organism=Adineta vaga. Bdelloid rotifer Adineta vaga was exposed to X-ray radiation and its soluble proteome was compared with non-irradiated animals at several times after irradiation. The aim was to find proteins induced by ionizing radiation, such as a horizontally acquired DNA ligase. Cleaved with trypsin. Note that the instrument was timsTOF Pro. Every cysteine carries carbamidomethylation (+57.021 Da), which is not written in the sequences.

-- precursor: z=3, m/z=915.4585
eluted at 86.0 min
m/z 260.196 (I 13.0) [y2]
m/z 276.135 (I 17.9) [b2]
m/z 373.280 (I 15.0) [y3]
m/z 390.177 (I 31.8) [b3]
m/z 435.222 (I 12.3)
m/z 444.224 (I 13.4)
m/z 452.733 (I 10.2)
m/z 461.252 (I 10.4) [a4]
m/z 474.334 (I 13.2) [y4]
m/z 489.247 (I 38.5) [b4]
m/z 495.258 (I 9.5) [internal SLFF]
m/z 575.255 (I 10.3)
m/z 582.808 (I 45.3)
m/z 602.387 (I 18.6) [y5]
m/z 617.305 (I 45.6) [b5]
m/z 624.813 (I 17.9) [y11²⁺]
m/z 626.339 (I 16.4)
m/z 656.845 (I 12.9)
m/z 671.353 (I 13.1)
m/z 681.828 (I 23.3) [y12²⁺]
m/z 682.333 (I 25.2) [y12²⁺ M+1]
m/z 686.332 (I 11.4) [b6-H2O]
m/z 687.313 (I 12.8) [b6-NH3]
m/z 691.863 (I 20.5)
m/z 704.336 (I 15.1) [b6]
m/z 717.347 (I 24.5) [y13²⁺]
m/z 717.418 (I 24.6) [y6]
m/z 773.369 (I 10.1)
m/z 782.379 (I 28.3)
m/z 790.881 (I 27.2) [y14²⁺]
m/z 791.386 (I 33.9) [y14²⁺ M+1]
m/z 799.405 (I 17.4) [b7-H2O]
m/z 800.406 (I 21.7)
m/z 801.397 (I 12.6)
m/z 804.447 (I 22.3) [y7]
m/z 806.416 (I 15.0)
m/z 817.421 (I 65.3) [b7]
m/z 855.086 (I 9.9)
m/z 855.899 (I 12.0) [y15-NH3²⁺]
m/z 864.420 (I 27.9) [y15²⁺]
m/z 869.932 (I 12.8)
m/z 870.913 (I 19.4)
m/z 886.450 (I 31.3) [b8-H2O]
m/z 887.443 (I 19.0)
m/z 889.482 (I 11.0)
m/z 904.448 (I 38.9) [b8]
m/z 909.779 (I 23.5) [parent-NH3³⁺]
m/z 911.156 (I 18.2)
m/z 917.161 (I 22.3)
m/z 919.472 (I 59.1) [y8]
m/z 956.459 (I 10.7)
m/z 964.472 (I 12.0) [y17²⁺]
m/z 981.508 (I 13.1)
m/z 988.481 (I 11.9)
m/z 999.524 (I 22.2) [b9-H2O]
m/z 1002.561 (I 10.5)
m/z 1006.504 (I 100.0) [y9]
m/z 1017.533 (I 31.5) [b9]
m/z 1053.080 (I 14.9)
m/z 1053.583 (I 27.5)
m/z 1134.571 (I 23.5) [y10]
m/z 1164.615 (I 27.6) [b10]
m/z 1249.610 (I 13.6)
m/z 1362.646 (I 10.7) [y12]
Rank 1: FQNVQSLSLFFANNQSDSDQTIIK
Confidence: 0.99
Alternatives: none found
Mods: none
Mass error: +3.0 ppm
Intensity explained: 68%
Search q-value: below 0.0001
Measured neutral mass: 2743.354 Da
Order not shown by the fragments: F1-Q2, I23-K24